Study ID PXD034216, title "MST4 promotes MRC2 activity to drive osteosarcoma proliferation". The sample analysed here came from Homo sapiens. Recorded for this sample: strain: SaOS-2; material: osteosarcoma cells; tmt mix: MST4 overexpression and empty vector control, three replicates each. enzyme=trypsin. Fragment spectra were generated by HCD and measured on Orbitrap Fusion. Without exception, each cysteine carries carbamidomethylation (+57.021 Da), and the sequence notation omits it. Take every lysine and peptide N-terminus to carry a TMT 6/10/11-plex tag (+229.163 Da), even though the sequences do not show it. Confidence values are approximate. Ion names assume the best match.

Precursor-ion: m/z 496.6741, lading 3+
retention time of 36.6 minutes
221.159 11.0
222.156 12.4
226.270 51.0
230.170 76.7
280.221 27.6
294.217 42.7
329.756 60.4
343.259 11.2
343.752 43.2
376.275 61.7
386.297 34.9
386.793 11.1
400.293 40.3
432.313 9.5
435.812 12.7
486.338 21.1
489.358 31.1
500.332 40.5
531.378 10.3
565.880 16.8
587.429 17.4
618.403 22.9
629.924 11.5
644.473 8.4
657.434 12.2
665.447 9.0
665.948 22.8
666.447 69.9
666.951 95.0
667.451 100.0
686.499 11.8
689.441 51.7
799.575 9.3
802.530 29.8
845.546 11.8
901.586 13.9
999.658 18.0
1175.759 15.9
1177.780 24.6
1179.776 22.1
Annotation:
m/z 376.275: y1
m/z 489.358: y2
m/z 618.403: y3
m/z 689.441: y4
m/z 802.530: y5
m/z 901.586: y6
m/z 587.429: b1
m/z 294.217: b1^2+
m/z 686.499: b2
m/z 343.752: b2^2+
m/z 799.575: b3
m/z 400.293: b3^2+
m/z 435.812: b4^2+
m/z 999.658: b5
m/z 500.332: b5^2+
m/z 230.170: whole tag
Top hit: KVLAELK
ID confidence: about even
Also possible: KVLEALK (less likely)
The order of two neighbouring residues is in doubt.